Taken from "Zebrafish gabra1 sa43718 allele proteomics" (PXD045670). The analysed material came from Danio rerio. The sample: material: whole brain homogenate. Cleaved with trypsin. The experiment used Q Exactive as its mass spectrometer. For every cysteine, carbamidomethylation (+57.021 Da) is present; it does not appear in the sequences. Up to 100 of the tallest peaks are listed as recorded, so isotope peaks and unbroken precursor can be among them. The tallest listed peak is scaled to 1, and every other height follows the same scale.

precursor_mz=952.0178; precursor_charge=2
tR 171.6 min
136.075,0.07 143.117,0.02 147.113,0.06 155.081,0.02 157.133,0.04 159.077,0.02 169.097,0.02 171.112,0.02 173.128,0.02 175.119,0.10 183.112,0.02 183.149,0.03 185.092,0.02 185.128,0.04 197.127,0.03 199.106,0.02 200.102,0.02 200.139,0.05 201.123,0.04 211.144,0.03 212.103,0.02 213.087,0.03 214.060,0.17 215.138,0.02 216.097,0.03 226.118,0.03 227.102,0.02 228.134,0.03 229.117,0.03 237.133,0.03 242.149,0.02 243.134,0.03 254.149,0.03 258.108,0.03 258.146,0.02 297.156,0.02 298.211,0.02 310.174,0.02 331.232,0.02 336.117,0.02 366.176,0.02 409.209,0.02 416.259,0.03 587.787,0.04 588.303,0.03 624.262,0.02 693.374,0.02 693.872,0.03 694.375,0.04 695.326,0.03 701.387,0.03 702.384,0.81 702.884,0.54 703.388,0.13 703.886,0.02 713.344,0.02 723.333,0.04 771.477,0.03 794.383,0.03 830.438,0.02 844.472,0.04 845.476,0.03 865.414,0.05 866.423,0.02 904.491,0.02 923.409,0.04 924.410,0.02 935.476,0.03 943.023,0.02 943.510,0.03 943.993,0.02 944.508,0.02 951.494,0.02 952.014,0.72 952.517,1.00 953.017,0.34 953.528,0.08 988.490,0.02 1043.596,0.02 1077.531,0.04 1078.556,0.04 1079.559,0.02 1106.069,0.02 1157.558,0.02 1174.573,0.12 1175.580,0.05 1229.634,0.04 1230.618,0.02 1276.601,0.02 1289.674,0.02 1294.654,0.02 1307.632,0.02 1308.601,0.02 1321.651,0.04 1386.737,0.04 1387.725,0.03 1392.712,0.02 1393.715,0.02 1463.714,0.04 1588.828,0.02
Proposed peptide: ALLSDPSYRELLEQLR - 90%
Modifications: none; Precursor error: -0.0 ppm; Bond coverage: 6 of 15; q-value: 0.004; Measured neutral mass: 1902.021 Da
Ion assignments: 136.075 Imm-Y | 157.133 a2 | 175.119 y1 | 185.128 b2 | 298.211 b3 | 416.259 y3 | 693.374 y11-H2O 2+ | 693.872 y11-NH3 2+ | 694.375 y11-NH3 2+ iso1 | 702.384 y11 2+ | 702.884 y11 2+ iso1 | 703.388 y11 2+ iso2 | 703.886 y11 2+ iso3 | 771.477 y6 | 943.510 parent-NH3 2+ | 952.014 parent 2+ | 952.517 parent 2+ iso1 | 953.017 parent 2+ iso2 | 1289.674 y10-NH3 | 1386.737 y11-NH3